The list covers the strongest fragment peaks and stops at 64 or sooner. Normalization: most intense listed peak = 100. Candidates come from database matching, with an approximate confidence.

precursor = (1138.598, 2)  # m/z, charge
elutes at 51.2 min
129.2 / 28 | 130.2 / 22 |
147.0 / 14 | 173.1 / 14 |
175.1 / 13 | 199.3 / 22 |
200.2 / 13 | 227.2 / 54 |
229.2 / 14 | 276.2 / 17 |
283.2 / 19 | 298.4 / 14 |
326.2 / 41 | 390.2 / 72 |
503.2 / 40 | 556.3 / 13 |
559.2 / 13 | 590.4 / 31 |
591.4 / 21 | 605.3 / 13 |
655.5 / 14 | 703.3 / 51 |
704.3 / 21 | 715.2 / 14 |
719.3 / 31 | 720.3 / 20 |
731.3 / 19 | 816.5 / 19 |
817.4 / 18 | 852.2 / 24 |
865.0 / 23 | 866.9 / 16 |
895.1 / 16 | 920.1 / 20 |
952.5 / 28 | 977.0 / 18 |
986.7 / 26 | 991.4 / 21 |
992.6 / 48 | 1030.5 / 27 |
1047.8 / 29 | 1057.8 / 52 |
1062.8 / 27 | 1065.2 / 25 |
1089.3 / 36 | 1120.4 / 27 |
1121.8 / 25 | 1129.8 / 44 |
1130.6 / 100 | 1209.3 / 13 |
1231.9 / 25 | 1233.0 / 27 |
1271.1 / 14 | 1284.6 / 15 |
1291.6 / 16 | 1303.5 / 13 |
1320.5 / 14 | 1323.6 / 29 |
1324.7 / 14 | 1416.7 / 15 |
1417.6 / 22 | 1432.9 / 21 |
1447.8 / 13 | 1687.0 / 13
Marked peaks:
  129.2 y1-18
  147.0 y1
  199.3 a2
  227.2 b2
  276.2 y2
  298.4 a3
  326.2 b3
  390.2 y3
  503.2 y4
  590.4 y5
  719.3 y6
  986.7 b9
  1129.8 precursor-18^2
  1687.0 b16
Proposed peptide: ILVLNGGYRGNEGTLESINEK (prob. 90%)
Mods: none; Chemical formula: C98H162N28O34; Monoisotopic mass: 2275.1808 Da; Matched intensity: 28%; Protein match: DNA/RNA-binding protein KIN17 (KIN, O60870); Organism: Homo sapiens; Precursor neutral mass: 2275.181 Da

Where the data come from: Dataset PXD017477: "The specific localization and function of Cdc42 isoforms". The sample analysed here came from Homo sapiens. GFP-Trap pull-down from transfected HEK cell lysates, on-bead trypsin/LysC digestion, C18 StageTip desalting; nanoLC C18 50 cm, 100 min gradient, Orbitrap Fusion with HCD and ion-trap MS/MS; Sequest HT/Proteome Discoverer search results (.msf). Recorded for this sample: strain: HEK; material: cell lysate; extract: GFP-Trap immunoprecipitation, on-bead trypsin/LysC digest; time: 2 days after transfection. Digestion was done with trypsin. Fragmentation was carried out by HCD, with Orbitrap Fusion as the instrument. Fragments were measured at unit resolution, so match them within 0.5 m/z.